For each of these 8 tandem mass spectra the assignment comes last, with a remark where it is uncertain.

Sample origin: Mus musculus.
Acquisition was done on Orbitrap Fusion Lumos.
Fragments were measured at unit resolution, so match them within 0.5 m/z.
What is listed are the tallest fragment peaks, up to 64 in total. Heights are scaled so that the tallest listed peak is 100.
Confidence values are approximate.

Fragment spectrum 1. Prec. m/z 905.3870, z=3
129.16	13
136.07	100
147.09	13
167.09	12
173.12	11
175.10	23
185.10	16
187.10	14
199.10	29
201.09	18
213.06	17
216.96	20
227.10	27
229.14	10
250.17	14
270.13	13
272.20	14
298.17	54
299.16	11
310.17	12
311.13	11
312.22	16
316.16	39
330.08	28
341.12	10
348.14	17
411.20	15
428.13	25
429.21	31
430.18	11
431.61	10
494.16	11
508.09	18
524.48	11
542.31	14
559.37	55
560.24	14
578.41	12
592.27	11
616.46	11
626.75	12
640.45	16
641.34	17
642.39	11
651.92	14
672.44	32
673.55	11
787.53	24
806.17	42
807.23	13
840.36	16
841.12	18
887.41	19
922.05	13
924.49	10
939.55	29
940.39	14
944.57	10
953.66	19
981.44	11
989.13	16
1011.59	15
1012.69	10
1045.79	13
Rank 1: DTVIIVS[Phospho]EPS[Phospho]EDEESHDLPSVTR, moderate, 65%; else DTVIIVS[Phospho]EPSEDEES[Phospho]HDLPSVTR, very low, 25%; else DTVIIVSEPS[Phospho]EDEES[Phospho]HDLPSVTR, very low, 5%
These differ only in where the modification sits.
Protein's organism: Mus musculus
Measured neutral mass: 2713.139 Da
Marked peaks (top candidate): y1 = 175.10, y5 = 559.37, y6 = 672.44, y8 = 924.49, y9 = 1011.59, y14++ = 841.12, b3 = 316.16, b4 = 429.21, b5 = 542.31, b6 = 641.34, b2-H2O = 199.10, b3-H2O = 298.17, b4-H2O = 411.20, b4 iso1 = 430.18, y5 iso1 = 560.24, y6 iso1 = 673.55, y9 iso1 = 1012.69

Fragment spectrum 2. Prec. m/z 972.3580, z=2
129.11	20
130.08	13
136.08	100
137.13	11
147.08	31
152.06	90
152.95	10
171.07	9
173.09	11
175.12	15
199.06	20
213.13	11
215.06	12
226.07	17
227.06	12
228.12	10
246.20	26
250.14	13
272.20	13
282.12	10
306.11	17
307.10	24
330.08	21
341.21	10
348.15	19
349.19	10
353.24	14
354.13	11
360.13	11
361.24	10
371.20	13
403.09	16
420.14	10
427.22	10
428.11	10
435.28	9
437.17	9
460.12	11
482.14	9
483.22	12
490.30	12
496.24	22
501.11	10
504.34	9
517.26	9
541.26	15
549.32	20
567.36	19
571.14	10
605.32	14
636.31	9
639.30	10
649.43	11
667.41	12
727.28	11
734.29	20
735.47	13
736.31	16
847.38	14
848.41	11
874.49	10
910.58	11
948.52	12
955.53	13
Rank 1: no peptide assigned
Measured neutral mass: 1942.701 Da

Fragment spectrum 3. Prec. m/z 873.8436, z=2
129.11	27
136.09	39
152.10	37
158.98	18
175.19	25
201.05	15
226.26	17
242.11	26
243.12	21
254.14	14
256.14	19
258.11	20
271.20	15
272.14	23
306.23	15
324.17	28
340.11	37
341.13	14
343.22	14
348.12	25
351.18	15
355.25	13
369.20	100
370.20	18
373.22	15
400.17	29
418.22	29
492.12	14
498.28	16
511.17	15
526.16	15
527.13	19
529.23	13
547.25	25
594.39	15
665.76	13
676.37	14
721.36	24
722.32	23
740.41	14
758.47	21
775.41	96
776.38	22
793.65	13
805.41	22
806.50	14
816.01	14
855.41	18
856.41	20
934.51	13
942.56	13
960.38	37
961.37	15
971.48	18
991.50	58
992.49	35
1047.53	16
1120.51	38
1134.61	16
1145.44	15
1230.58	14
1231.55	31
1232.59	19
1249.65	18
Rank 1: ASDSGPSSSSSSSSS[Phospho]PPR, low, 60%; else ASDSGPSSSSSSSS[Phospho]SPPR, very low, 10%; else ASDSGPSSSSSSS[Phospho]SSPPR, very low, 10%; else ASDSGPSSSSSS[Phospho]SSSPPR, very low, 5%
These differ only in where the modification sits.
Protein's organism: Mus musculus
Measured neutral mass: 1745.673 Da
Marked peaks (top candidate): y1 = 175.19, y2 = 272.14, y3 = 369.20, y9 = 971.48, y11 = 1145.44, b5 = 418.22, y2-H2O = 254.14, y3-H2O = 351.18, y10-H3PO4 = 960.38, y11-H3PO4 = 1047.53, y12-H3PO4 = 1134.61, y13-H3PO4 = 1231.55, b3-H2O = 256.14, b4-H2O = 343.22, b5-H2O = 400.17, y3 iso1 = 370.20, y10-H3PO4 iso1 = 961.37

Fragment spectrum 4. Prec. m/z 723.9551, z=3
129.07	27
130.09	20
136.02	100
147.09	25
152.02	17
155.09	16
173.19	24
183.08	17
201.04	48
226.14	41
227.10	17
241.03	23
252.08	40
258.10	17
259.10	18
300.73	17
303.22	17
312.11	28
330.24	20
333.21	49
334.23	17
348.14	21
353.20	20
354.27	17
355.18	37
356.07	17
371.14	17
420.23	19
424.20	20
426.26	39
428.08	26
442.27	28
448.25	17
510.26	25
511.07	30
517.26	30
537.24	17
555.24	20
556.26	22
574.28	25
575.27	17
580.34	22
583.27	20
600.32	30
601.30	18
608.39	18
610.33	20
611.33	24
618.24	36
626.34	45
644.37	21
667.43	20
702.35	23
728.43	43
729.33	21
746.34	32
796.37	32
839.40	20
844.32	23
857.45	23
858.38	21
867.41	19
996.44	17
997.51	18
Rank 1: unidentified
Measured neutral mass: 2168.843 Da

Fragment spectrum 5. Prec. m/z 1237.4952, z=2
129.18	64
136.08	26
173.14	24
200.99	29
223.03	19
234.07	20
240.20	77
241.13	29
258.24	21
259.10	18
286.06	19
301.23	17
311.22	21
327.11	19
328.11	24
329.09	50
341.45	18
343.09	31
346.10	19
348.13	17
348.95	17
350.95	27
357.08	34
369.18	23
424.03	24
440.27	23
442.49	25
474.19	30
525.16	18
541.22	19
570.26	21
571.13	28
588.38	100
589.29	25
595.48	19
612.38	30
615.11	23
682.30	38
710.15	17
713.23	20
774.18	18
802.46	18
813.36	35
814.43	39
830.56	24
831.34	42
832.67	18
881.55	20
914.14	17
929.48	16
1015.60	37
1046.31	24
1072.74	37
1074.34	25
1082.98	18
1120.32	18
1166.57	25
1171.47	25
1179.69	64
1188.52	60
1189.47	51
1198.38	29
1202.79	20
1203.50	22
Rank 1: no confident match
Measured neutral mass: 2472.976 Da

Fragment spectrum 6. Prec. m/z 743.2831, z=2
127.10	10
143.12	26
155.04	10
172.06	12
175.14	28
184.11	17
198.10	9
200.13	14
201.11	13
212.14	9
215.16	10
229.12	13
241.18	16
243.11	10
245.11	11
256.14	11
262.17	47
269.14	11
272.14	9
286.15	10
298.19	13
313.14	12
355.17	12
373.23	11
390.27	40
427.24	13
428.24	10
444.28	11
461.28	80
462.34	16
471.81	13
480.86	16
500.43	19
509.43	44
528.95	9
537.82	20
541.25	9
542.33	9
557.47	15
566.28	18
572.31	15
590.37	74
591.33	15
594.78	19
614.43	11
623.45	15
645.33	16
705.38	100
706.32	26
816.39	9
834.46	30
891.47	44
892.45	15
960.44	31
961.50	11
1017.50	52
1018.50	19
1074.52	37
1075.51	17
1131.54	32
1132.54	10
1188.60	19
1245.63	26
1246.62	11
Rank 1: AAGGGGGS[Phospho]GEDEAQSR, very high, 99%
PTMs: phosphorylation on S8
Backbone bonds with an ion: 11 of 15
Protein's organism: Mus musculus
Measured neutral mass: 1484.552 Da
Order not fixed by the main ion series: none
Marked peaks: y1 = 175.14, y2 = 262.17, y3 = 390.27, y4 = 461.28, y5 = 590.37, y6 = 705.38, y7 = 834.46, y8 = 891.47, b2 = 143.12, b3 = 200.13, b7 = 428.24, y3-NH3 = 373.23, y4-NH3 = 444.28, y5-H2O = 572.31, y7-H2O = 816.39, y9-H3PO4 = 960.44, y9-H3PO4++ = 480.86, y10-H3PO4 = 1017.50, y10-H3PO4++ = 509.43, y11-H3PO4 = 1074.52, y11-H3PO4++ = 537.82, y12-H3PO4 = 1131.54, y12-H3PO4++ = 566.28, y13-H3PO4 = 1188.60, y13-H3PO4++ = 594.78, y14-H3PO4 = 1245.63, y14-H3PO4++ = 623.45, a3 = 172.06, a4 = 229.12, a5 = 286.15, y4 iso1 = 462.34, y5 iso1 = 591.33, y6 iso1 = 706.32, y8 iso1 = 892.45, y9-H3PO4 iso1 = 961.50, y10-H3PO4 iso1 = 1018.50, y11-H3PO4 iso1 = 1075.51, y12-H3PO4 iso1 = 1132.54, y14-H3PO4 iso1 = 1246.62

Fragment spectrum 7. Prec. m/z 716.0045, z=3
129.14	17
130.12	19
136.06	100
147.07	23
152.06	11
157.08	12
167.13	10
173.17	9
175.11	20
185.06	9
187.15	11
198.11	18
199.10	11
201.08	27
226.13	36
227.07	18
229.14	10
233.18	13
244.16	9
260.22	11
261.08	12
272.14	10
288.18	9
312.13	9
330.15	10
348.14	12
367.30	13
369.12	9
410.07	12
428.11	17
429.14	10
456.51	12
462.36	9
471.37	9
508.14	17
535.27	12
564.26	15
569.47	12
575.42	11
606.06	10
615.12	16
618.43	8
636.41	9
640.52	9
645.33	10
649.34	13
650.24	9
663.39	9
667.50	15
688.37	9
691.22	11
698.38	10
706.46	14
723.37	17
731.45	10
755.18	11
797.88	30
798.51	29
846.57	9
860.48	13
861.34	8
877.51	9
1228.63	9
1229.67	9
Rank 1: DLPQPSLS[Phospho]PASLHSQGFER, high, 95%
PTMs: phosphorylation on S8
Backbone bonds with an ion: 10 of 18
Protein's organism: Mus musculus
Measured neutral mass: 2144.992 Da
Order not fixed by the main ion series: D1-L2, P3-P5, P9-L12, Q15-G16, F17-E18
Marked peaks: y1 = 175.11, y3++ = 226.13, y5 = 636.41, y6 = 723.37, y7 = 860.48, y11 = 1228.63, y11++ = 615.12, y12++ = 698.38, y13++ = 755.18, y14++ = 798.51, b2 = 229.14, y1-H2O = 157.08, y12-H3PO4++ = 649.34, b13-H3PO4++ = 663.39, a2 = 201.08, y4 or b9++ = 508.14, y7 iso1 = 861.34

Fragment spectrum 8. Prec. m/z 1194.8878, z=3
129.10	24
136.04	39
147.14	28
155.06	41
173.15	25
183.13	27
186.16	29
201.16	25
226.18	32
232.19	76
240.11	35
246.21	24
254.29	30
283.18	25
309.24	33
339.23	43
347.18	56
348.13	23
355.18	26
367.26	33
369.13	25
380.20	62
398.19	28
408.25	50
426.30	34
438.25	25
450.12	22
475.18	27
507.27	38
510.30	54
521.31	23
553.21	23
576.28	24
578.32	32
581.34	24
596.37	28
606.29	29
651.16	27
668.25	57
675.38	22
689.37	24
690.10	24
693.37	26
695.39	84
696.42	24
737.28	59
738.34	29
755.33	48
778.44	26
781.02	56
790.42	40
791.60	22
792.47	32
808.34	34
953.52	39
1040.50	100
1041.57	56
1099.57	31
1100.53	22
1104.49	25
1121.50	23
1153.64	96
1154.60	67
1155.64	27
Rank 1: not identified
Measured neutral mass: 3581.642 Da